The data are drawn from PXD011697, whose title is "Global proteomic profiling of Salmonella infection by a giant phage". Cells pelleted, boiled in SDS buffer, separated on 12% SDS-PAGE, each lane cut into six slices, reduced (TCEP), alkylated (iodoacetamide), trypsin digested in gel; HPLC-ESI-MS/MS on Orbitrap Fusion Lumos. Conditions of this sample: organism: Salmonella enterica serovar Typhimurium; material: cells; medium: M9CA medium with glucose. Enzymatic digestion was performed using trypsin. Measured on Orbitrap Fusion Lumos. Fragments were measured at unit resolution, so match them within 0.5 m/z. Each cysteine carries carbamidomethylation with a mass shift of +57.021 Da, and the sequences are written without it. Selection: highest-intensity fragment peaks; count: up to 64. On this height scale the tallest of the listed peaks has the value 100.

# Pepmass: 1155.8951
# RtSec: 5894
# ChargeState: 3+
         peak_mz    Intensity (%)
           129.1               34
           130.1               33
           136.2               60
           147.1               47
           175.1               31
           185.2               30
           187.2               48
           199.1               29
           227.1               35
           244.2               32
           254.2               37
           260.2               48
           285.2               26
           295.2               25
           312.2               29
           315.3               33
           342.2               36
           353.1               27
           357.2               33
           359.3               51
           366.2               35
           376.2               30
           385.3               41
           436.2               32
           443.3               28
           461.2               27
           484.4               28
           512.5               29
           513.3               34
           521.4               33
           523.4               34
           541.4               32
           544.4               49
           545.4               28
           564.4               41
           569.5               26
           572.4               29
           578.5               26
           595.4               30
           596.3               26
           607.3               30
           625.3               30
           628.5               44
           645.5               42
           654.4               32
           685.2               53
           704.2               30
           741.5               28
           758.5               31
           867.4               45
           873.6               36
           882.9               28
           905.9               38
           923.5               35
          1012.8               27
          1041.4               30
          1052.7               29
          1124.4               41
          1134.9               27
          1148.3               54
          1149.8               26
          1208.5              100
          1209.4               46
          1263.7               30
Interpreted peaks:
- 129.1: y1-H2O
- 147.1: y1
- 187.2: a2
- 244.2: y4++
- 260.2: y2
- 295.2: b3-NH3 or b6-H2O++
- 312.2: b3
- 359.3: y3
- 544.4: y5
- 564.4: b11++
- 607.3: b6
- 628.5: b12++
- 645.5: y6
- 741.5: y7-NH3 or b14++
- 758.5: y7
- 873.6: y8
- 1263.7: y11
Best candidate: DVPGHTSFTNAQLLDIM[+15.9949]M[+15.9949]AQDFQDLTGQVIK
ID confidence: 99%
Could also be: -
Calculated monoisotopic mass: 3464.6592 Da; Matched intensity: 28%; Precursor neutral mass: 3464.663 Da; Order not fixed by the main ion series: D1-P3, G4-T6, S7-A11, L13-Q20, D21-Q23